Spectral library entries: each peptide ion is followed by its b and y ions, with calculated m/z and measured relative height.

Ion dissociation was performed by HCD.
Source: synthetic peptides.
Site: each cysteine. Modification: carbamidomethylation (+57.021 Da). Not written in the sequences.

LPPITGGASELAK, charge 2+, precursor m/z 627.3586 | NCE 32
[147.113,4] y1
[211.144,25] b2
[218.150,4] y2
[308.197,7] b3
[331.234,3] y3
[421.281,2] b4
[522.290,12] y11++
[547.309,2] y5
[570.817,100] y12++
[618.346,1] y6
[675.367,2] y7
[732.389,8] y8
[833.436,18] y9
[923.483,2] b10
[946.520,4] y10
[1043.573,49] y11

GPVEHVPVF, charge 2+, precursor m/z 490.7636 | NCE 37
[155.081,29] b2
[166.086,91] y1
[254.150,7] b3
[260.629,3] b5++
[265.155,7] y2
[310.164,4] b6++
[358.690,9] b7++
[362.207,11] y3
[383.193,7] b4
[461.276,2] y4
[520.251,68] b5
[619.320,100] b6
[716.373,20] b7
[815.441,7] b8

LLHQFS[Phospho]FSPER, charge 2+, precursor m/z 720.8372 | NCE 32
[175.119,52] y1
[227.175,7] b2
[364.234,100] b3
[401.214,82] y3
[488.246,32] y4
[492.293,32] b4
[607.753,57] y9++
[639.361,12] b5
[802.313,17] y6
[949.382,37] y7
[1214.499,9] y9

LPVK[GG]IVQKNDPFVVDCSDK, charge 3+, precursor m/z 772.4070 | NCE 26
[147.113,10] y1
[211.144,13] b2
[310.213,5] b3
[509.202,13] y4
[533.747,46] y9++
[552.350,17] b4
[567.853,15] b9++
[591.261,8] y10++
[624.229,14] y5
[625.367,88] b10++
[665.434,6] b5
[673.893,7] b11++
[712.330,15] y12++
[723.298,34] y6
[747.427,8] b12++
[764.503,13] b6
[796.962,11] b13++
[822.366,29] y7
[825.893,9] y14++
[846.496,6] b14++
[882.435,22] y15++
[892.561,13] b7
[904.009,8] b15++
[969.435,20] y8
[1003.504,21] y16++
[1053.038,13] y17++
[1066.487,100] y9
[1085.054,6] b18++
[1101.565,19] y18++
[1181.514,13] y10
[1249.726,16] b10
[1295.557,14] y11